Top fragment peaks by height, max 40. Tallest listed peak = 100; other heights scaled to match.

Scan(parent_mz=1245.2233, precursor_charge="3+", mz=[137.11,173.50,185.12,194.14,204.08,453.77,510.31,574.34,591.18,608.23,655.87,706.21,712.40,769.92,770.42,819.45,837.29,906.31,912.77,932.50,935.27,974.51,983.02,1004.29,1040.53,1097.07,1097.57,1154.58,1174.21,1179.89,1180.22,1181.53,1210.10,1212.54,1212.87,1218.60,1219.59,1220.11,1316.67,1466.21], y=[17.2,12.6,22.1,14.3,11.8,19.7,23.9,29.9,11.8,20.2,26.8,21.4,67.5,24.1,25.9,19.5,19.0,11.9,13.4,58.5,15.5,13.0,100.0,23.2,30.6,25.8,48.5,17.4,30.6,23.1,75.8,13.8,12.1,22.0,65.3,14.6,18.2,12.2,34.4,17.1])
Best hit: K(+8)GS(ph)DDDGGDS(ph)PVQDIDTPEVDLYQLQVNTLR(+10)R(+10)
Estimated confidence: confident
Mods: a heavy SILAC label on K1, phosphorylation on S3, phosphorylation on S10, a heavy SILAC label on R31 and a heavy SILAC label on R32 | Cleavages seen: 19 of 31 | Observed mass: 3732.648 Da | Residues the ladder does not order: K1-G2, S3-D5, G7-D9, P11-V12, P18-E19, Q26-R31
Fragment matches: 185.12 [y1+], 194.14 [b2+], 453.77 [y7++], 510.31 [y8++], 574.34 [y9++], 591.18 [b5+], 608.23 [b6-H3PO4+], 655.87 [y10++], 706.21 [b6+], 712.40 [y11++], 769.92 [y12++], 770.42 [y12++ isotope], 819.45 [y13++], 837.29 [b9-H3PO4+], 932.50 [y15++], 935.27 [b9+], 974.51 [y16-NH3++], 983.02 [y16++], 1004.29 [b10-H3PO4+], 1040.53 [y17++], 1097.07 [y18++], 1097.57 [y18++ isotope], 1154.58 [y19++], 1210.10 [y20-NH3++], 1212.54 [parent-H3PO4+++], 1212.87 [parent-H3PO4+++ isotope], 1218.60 [y20++], 1316.67 [y22++]

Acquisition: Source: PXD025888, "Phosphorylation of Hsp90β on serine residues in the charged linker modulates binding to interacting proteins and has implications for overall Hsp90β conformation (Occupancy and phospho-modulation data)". Species: Homo sapiens. The mass spectrometer used for acquisition was Orbitrap Fusion.